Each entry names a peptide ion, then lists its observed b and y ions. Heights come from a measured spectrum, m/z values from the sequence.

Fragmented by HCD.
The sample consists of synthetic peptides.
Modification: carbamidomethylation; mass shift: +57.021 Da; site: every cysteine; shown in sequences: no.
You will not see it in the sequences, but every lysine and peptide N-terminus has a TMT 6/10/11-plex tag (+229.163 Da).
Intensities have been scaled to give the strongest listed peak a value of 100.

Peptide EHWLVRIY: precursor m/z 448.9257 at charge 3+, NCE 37
182.08|3.0 (y1)
248.64|7.0 (b2++)
295.17|4.0 (y2)
341.68|10.0 (b3++)
359.21|82.0 (b1)
398.22|3.0 (b4++)
451.27|10.0 (y3)
496.27|100.0 (b2)
525.81|1.0 (b6++)
550.33|51.0 (y4)
663.42|82.0 (y5)
682.35|7.0 (b3)
795.44|1.0 (b4)
849.50|21.0 (y6)

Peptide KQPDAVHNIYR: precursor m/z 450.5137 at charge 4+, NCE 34
175.12|14.0 (y1)
294.22|3.0 (b1++)
338.18|10.0 (y2)
351.69|33.0 (y5++)
358.25|14.0 (b2++)
401.22|2.0 (y6++)
412.25|10.0 (b7+++)
436.74|7.0 (y7++)
450.26|100.0 (b8+++)
451.27|55.0 (y3)
464.29|83.0 (b4++)
487.96|2.0 (b9+++)
499.81|84.0 (b5++)
542.31|1.0 (b10+++)
542.78|2.0 (y9++)
549.34|70.0 (b6++)
565.31|52.0 (y4)
617.87|4.0 (b7++)
674.89|1.0 (b8++)
702.37|15.0 (y5)
872.47|1.0 (y7)

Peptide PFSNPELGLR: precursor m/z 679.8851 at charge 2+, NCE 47
175.12|100.0 (y1)
288.20|6.0 (y2)
294.18|6.0 (y5++)
327.22|5.0 (b1)
345.22|14.0 (y3)
458.31|50.0 (y4)
474.29|32.0 (b2)
561.32|39.0 (b3)
587.35|3.0 (y5)
675.37|86.0 (b4)
684.40|25.0 (y6)
772.42|4.0 (b5)
798.45|3.0 (y7)
885.48|9.0 (y8)
901.46|16.0 (b6)
1014.55|3.0 (b7)
1032.55|2.0 (y9)

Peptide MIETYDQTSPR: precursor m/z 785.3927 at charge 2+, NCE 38
175.12|22.0 (y1)
272.17|38.0 (y2)
359.20|15.0 (y3)
361.21|100.0 (b1)
460.25|52.0 (y4)
474.29|40.0 (b2)
588.31|9.0 (y5)
603.34|54.0 (b3)
703.34|8.0 (y6)
704.39|51.0 (b4)
866.40|11.0 (y7)
867.45|28.0 (b5)
967.45|26.0 (y8)
982.48|11.0 (b6)
1096.49|24.0 (y9)
1110.53|18.0 (b7)
1209.57|34.0 (y10)
1211.58|6.0 (b8)
1298.61|5.0 (b9)

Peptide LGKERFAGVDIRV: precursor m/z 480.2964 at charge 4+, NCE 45
118.09|5.0 (y1)
274.19|6.0 (y2)
343.25|17.0 (b1)
348.23|8.0 (b5+++)
379.27|30.0 (b3++)
387.27|100.0 (y3)
400.28|8.0 (b2)
439.94|9.0 (b8+++)
443.79|24.0 (b4++)
472.96|4.0 (b9+++)
502.30|12.0 (y4)
511.30|62.0 (b10+++)
658.39|10.0 (y6)
659.41|8.0 (b8++)
729.43|10.0 (y7)
766.45|5.0 (b10++)
876.49|5.0 (y8)

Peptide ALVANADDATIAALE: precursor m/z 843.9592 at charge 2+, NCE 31
148.06|29.4 (y1)
261.14|94.1 (y2)
301.21|11.8 (b1)
332.18|11.8 (y3)
403.22|17.6 (y4)
414.29|17.6 (b2)
513.36|100.0 (b3)
584.40|76.4 (b4)
698.44|58.8 (b5)
769.48|52.9 (b6)
884.50|52.9 (b7)
999.53|52.9 (b8)
1070.57|64.7 (b9)
1171.62|82.3 (b10)
1284.70|11.8 (b11)
1355.74|17.6 (b12)
1426.77|5.9 (b13)